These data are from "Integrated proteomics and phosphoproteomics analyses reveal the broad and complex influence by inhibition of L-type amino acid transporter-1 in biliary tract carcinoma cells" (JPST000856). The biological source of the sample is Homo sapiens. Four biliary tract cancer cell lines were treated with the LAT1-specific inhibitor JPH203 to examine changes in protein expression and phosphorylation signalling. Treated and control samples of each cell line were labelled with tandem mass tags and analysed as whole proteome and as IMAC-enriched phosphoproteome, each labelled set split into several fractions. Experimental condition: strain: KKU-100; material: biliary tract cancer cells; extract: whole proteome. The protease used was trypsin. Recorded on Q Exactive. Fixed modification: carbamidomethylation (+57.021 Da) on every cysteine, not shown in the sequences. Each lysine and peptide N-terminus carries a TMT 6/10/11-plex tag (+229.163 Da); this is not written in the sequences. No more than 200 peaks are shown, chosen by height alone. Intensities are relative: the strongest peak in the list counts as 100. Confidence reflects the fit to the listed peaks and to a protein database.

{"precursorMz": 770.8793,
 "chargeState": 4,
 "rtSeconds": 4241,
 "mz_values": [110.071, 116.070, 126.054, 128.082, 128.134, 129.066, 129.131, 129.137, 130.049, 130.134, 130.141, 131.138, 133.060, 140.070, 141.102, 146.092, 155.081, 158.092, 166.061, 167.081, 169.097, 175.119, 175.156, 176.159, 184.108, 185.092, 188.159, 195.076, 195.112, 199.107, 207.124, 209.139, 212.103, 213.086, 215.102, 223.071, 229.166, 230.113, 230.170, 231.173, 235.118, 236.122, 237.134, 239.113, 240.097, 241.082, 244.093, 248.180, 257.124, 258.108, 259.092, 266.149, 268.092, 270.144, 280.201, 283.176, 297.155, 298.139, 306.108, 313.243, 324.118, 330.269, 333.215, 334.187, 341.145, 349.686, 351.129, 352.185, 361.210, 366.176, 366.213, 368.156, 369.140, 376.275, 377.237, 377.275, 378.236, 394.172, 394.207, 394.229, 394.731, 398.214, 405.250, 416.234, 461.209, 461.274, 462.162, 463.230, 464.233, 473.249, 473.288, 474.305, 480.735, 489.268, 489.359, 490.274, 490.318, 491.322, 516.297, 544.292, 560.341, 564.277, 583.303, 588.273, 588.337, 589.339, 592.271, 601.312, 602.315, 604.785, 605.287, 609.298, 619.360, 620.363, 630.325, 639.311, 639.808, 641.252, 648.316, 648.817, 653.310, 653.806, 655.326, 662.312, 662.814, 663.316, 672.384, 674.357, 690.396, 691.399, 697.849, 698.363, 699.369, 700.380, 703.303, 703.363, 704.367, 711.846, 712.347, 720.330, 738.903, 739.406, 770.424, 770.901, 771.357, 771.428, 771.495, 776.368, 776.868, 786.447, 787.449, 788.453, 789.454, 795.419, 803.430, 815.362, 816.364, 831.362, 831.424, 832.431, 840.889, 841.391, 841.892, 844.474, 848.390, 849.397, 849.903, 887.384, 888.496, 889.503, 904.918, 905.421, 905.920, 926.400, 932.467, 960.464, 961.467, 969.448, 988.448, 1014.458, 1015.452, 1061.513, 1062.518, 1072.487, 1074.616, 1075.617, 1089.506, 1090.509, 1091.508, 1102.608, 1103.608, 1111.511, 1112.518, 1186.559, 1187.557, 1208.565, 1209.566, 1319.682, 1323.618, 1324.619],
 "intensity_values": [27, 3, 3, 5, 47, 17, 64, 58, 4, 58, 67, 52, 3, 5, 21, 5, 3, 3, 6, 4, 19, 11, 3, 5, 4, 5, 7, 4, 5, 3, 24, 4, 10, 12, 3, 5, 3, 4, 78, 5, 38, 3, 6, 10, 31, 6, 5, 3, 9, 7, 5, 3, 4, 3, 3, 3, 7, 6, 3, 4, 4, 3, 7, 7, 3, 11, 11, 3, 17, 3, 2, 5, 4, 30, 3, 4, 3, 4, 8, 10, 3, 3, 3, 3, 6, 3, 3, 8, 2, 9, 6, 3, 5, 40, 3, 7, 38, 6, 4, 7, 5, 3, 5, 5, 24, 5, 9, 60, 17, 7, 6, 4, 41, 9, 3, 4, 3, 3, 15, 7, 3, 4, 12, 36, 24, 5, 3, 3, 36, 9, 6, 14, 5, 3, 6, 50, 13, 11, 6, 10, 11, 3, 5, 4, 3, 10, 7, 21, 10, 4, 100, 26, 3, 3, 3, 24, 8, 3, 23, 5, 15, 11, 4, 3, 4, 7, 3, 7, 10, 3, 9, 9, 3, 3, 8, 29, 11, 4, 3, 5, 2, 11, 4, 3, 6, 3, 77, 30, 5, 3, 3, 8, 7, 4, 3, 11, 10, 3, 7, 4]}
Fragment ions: {"110.071": "H immonium", "128.134": "reporter", "129.131": "reporter", "129.137": "reporter", "130.134": "reporter", "130.141": "reporter", "131.138": "reporter", "141.102": "internal-PA-CO", "169.097": "internal-PA", "199.107": "internal-TP", "207.124": "internal-PH-CO", "209.139": "internal-HV-CO", "212.103": "internal-QT-H2O", "215.102": "internal-VD", "230.113": "internal-QT", "230.170": "tag ion", "231.173": "tag ion 13C", "235.118": "internal-PH", "236.122": "internal-PH 13C", "237.134": "internal-HV", "240.097": "internal-QE-H2O", "241.082": "internal-EE-H2O", "244.093": "internal-DQ", "257.124": "internal-QQ", "258.108": "internal-QE", "259.092": "internal-EE", "270.144": "internal-TPA", "298.139": "internal-PAE", "333.215": "a1", "334.187": "internal-PHV", "361.210": "b1", "366.176": "internal-HVE", "376.275": "y1", "377.275": "y1 13C", "394.229": "y5++", "394.731": "y5++ 13C", "461.274": "a2", "463.230": "internal-EPHV", "464.233": "internal-EPHV 13C", "473.288": "y2-NH3", "489.268": "b2", "490.274": "b2 13C", "490.318": "y2", "491.322": "y2 13C", "560.341": "a3", "588.337": "b3", "589.339": "b3 13C", "592.271": "internal-PHVEE", "619.360": "y3", "620.363": "y3 13C", "648.817": "y20++++", "653.310": "b9-H2O++", "653.806": "b9-H2O++ 13C", "662.312": "b9++", "662.814": "b9++ 13C", "663.316": "b9++ 13C2", "672.384": "y4-H2O", "690.396": "y4", "691.399": "y4 13C", "703.363": "b4", "704.367": "b4 13C", "711.846": "b10++", "712.347": "b10++ 13C", "720.330": "internal-PHVEEQ", "776.368": "b11++", "776.868": "b11++ 13C", "787.449": "y5", "788.453": "y5 13C", "789.454": "y5 13C2", "803.430": "a5", "831.424": "b5", "832.431": "b5 13C", "840.889": "b12++", "841.391": "b12++ 13C", "841.892": "b12++ 13C2", "888.496": "y6", "889.503": "y6 13C", "904.918": "b13++", "905.421": "b13++ 13C", "905.920": "b13++ 13C2", "932.467": "a6", "960.464": "b6", "961.467": "b6 13C", "1061.513": "a7", "1062.518": "a7 13C", "1072.487": "b7-NH3", "1089.506": "b7", "1090.509": "b7 13C", "1091.508": "b7 13C2", "1186.559": "b8", "1187.557": "b8 13C", "1323.618": "b9", "1324.619": "b9 13C"}
Match: MQVDQEEPHVEEQQQQTPAENK [high, 99%]
Mods: only the fixed ones
Chemical formula: C123[13C]8H208N34[15N]2O47S
Matched intensity: 71%
Cleavages seen: 19 of 21
Protein match: Heat shock 70 kDa protein 4 (HSPA4, P34932)
Organism: Homo sapiens
Observed mass: 3079.488 Da
Order taken from the database: none
Looks chimeric with: GEGAGPPPPLPPAQPGAEGGGDR (3+, m/z 770.73): y1 175.119, b2 416.234, y5 461.209, b4 544.292, b5 601.312, b6 698.363, b7 795.419, y9 815.362, y11 1014.458, b10 1102.608, y12 1111.511, y13 1208.565